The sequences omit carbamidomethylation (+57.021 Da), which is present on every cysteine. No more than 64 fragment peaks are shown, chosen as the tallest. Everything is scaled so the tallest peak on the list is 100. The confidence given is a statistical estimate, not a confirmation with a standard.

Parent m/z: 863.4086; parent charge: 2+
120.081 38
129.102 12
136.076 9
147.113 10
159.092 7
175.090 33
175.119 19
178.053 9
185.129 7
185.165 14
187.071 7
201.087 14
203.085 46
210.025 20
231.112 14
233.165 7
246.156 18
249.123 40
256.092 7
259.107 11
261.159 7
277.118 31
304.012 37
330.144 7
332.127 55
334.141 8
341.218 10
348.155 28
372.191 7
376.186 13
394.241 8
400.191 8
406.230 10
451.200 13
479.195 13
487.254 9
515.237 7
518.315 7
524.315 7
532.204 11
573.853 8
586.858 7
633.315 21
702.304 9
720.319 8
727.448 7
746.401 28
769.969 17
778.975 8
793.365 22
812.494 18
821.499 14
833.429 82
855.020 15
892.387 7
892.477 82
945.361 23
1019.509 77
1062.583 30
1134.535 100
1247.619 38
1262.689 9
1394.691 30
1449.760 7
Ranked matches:
#1 MAEFLDWSLCNLAR (0.99)
PTMs: only the fixed ones
Formula: C76H116N20O22S2
Calculated monoisotopic mass: 1724.8014 Da
Precursor mass error: +0.7 ppm
Matched intensity: 60%
Bond coverage: 10 of 13
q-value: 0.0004
Protein: Tubulin-specific chaperone D (TBCD, Q9BTW9)
Organism: Homo sapiens
Precursor neutral mass: 1724.803 Da
Residues the ladder does not order: M1-A2, C10-L12
Fragment assignments:
* 175.119 = y1
* 246.156 = y2
* 633.315 = y5
* 746.401 = y6
* 833.429 = y7
* 1019.509 = y8
* 1134.535 = y9
* 1247.619 = y10
* 1394.691 = y11
* 203.085 = b2
* 332.127 = b3
* 479.195 = b4
* 175.090 = a2
* 451.200 = a4
* 185.129 = internal LA
* 201.087 = internal AE
* 233.165 = internal FL-28
* 249.123 = internal EF-28
* 259.107 = internal EF-18
* 261.159 = internal FL
* 277.118 = internal EF
* 330.144 = internal AEF-18
* 348.155 = internal AEF
* 376.186 = internal FLD
* 120.081 = F immonium
* 159.092 = W immonium

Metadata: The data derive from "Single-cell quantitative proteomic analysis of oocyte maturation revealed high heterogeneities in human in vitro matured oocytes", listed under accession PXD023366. The origin of the sample is Homo sapiens. Experimental condition: material: oocyte (single cell); time: metaphase II; treatment: in vitro maturation. The digest was prepared with trypsin. MS instrument: Q Exactive HF | fragmentation: HCD.